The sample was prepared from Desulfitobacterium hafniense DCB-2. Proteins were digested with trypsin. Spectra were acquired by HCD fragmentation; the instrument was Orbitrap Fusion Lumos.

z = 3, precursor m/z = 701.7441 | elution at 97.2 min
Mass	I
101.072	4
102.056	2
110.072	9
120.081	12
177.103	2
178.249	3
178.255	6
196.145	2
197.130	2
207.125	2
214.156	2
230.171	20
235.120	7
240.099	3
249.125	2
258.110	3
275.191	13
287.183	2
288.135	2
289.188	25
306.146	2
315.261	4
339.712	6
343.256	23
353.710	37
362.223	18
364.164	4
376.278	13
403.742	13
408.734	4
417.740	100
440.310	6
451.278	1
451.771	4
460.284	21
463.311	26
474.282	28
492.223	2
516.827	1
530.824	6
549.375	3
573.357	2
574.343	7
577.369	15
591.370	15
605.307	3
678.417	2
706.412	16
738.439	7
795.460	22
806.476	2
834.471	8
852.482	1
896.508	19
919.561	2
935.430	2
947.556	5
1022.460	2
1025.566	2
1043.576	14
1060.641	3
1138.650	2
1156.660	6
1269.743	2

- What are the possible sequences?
  (+229.16)-IPHEQILFTGFQSK(+229.16), probability 0.99

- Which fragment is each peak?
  {"101.07": "Q immonium", "102.06": "E immonium", "110.07": "H immonium", "120.08": "F immonium", "207.13": "PH-CO internal", "230.17": "whole tag", "235.12": "PH internal", "240.10": "EQ-H2O internal", "249.13": "FT internal", "258.11": "EQ internal", "287.18": "y3-H2O^2", "288.14": "FTG-H2O internal", "289.19": "b3^2", "306.15": "FTG internal", "315.26": "a1", "343.26": "b1", "353.71": "b4^2", "364.16": "PHE internal", "376.28": "y1", "408.73": "b5-H2O^2", "417.74": "b5^2", "440.31": "b2", "463.31": "y2", "474.28": "b6^2", "492.22": "PHEQ internal", "530.82": "b7^2", "549.38": "a3", "573.36": "y3-H2O", "574.34": "y3-NH3", "577.37": "b3", "591.37": "y3", "605.31": "PHEQI internal", "678.42": "a4", "706.41": "b4", "738.44": "y4", "795.46": "y5", "806.48": "a5", "834.47": "b5", "896.51": "y6", "919.56": "a6", "947.56": "b6", "1025.57": "y7-H2O", "1043.58": "y7", "1060.64": "b7", "1138.65": "y8-H2O", "1156.66": "y8", "1269.74": "y9"}

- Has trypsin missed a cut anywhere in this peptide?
  Zero.

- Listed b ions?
  b1, b2, b3, b4, b5, b6 and b7.

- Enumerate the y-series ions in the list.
  y1, y2, y3, y4, y5, y6, y7, y8 and y9.